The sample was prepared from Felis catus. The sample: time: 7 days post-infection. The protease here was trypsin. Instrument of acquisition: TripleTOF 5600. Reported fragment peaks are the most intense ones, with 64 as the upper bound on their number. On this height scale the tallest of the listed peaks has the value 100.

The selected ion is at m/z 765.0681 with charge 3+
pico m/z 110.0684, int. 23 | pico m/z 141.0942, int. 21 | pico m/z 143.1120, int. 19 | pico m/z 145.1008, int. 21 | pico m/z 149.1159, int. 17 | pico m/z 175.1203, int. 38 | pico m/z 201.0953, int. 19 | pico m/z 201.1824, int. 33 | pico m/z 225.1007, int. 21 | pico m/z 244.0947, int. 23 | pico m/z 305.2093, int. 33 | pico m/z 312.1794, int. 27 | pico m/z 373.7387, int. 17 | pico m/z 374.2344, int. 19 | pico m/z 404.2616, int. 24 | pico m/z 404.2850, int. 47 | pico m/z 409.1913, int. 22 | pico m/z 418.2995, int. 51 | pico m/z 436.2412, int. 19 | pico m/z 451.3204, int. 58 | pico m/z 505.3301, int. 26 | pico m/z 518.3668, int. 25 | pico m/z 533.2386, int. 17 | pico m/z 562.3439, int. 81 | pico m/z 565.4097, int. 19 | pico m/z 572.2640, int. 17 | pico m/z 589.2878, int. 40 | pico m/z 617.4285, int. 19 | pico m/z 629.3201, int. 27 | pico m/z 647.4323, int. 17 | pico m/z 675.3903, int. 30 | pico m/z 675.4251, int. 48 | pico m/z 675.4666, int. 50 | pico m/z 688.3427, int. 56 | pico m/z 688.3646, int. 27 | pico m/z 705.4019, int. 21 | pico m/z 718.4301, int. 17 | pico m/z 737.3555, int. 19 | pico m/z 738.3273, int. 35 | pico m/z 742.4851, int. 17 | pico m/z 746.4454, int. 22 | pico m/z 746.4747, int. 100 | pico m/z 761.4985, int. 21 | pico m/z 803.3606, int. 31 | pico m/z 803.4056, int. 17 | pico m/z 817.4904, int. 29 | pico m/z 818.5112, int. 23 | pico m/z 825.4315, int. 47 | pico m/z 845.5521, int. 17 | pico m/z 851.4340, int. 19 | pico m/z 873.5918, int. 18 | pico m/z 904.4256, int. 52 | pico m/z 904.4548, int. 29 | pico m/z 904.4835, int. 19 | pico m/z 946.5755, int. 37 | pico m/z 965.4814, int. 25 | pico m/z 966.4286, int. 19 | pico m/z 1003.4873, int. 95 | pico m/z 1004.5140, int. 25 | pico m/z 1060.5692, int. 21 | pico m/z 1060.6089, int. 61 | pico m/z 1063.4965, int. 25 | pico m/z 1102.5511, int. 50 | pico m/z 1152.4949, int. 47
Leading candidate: [iTRAQ8plex]-LSGIAAENMVVTDVYNHR
Match confidence: 99%
Error: -0.6 ppm
Cleavages seen: 13 of 17
Taxon: Felis catus
Labelled peaks: 110.07 (imm H) | 175.12 (y1) | 312.18 (y2) | 409.19 (y3-NH3) | 418.30 (b1) | 505.33 (b2) | 562.34 (b3) | 572.26 (y4-NH3) | 589.29 (y4) | 675.43 (b4) | 688.34 (y5) | 746.47 (b5) | 904.43 (y7) | 1003.49 (y8) | 1060.61 (b8) | 1102.55 (y9)